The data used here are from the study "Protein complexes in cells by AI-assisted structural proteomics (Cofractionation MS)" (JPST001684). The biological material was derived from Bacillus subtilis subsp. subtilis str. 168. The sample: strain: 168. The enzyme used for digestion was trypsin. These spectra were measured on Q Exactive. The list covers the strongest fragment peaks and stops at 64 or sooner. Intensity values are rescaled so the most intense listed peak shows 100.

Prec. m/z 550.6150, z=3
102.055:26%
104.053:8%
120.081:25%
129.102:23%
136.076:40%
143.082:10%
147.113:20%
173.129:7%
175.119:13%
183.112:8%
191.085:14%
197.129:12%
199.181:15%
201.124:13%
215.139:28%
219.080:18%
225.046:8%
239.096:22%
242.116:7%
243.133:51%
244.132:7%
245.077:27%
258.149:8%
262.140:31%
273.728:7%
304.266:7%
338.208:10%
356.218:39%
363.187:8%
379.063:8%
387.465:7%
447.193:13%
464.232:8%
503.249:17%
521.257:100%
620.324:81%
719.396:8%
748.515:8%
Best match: ELIISMDEVVGTTDK
Est. probability: 0.99
Modifications: none | Error: +0.1 ppm | Intensity explained: 74% | Cleavages seen: 9 of 14 | Protein: Pyruvate kinase (pyk, P80885) | Position in protein: 89-103 | Taxon: Bacillus subtilis | Precursor neutral mass: 1648.823 Da | Order taken from the database: E1-L2, I4-E8
Labelled peaks: 102.055 is a1, 104.053 is immonium M, 129.102 is y1-H2O, 147.113 is y1, 173.129 is IS-CO internal, 183.112 is IS-H2O internal, 191.085 is SM-CO internal, 201.124 is IS internal, 215.139 is a2, 219.080 is SM internal, 243.133 is b2, 244.132 is y2-H2O, 245.077 is DE internal, 262.140 is y2, 338.208 is b3-H2O, 356.218 is b3, 363.187 is y3, 447.193 is ISMD internal, 464.232 is y4, 503.249 is y5-H2O, 521.257 is y5, 620.324 is y6, 719.396 is y7